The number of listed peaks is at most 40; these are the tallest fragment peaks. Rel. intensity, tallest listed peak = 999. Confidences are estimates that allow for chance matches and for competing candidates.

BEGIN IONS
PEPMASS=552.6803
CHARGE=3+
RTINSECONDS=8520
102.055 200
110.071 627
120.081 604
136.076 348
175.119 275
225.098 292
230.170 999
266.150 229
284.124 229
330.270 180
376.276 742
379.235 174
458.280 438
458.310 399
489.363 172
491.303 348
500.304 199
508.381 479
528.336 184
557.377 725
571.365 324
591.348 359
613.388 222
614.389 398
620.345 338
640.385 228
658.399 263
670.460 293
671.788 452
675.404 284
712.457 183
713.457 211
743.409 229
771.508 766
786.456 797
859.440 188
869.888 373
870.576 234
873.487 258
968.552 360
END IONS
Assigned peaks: 175.119 -> y_1, 458.310 -> y_4, 557.377 -> y_5, 670.460 -> y_6, 771.508 -> y_7, 870.576 -> y_8, 458.280 -> b_2, 571.365 -> b_3, 658.399 -> b_4, 786.456 -> b_5, 491.303 -> y_9-NH3++, 640.385 -> b_4-H2O, 968.552 -> b_7-H2O, 102.055 -> immonium E, 230.170 -> cleaved tag
Shortlist:
#1 [+229.1629]-VEISQVTIVGIIR, probability 99%
Calculated monoisotopic mass: 1655.0184 Da
Explained intensity: 46%
Backbone bonds with an ion: 9 of 12
Protein: Replication protein A C-terminal domain-containing protein (RPA2, A0ABI7Z4X7)
Species: Felis catus
Measured neutral mass: 1655.019 Da

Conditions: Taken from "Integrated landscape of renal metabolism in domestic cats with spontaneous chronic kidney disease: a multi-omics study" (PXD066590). The biological material was derived from Felis catus. Experimental condition: material: kidney medulla. enzyme=trypsin. Run on Orbitrap Fusion Lumos.